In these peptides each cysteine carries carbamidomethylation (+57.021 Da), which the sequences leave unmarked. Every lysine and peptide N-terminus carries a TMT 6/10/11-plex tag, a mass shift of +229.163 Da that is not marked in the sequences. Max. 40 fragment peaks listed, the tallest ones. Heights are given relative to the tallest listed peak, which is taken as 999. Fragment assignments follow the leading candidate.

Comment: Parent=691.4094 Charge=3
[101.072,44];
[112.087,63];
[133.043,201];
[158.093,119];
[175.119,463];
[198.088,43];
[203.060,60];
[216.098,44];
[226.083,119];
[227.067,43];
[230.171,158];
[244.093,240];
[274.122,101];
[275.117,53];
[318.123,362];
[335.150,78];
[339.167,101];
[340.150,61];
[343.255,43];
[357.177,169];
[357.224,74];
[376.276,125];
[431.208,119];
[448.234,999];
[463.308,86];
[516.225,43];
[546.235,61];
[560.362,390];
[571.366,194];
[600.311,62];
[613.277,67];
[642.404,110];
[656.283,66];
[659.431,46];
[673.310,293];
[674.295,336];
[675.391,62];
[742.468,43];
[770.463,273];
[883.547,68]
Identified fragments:
y1 +K	376.28
y2 +S	463.31
y3 +P	560.36
y4 +D	675.39
b1 +L	343.26
b3 +LD	571.37
b4 +A	642.40
b5 +Q	770.46
b6 +L	883.55
a5	742.47
int. TGG-H2O	198.09
int. TGG	216.10
immonium Q	101.07
tag ion	230.17
Top candidate: LLDAQLSTGGIVDPSK
Confidence: near certain
Also possible: none
Modifications: only the fixed ones
Molecular formula: C86[13C]8H160N20[15N]2O29
Matched intensity: 28%
Bonds covered: 9 of 15
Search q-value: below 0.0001
Source protein: Plectin (Plec, Q9QXS1)
Location: 3277-3292
Organism: Mus musculus
Measured neutral mass: 2071.206 Da
Stretches of unproven order: L2-D3, S7-V12

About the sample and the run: The material is from Mus musculus. Sample conditions: material: skeletal muscle. Proteins were digested with trypsin. Mass spectrometer used: Q Exactive HF.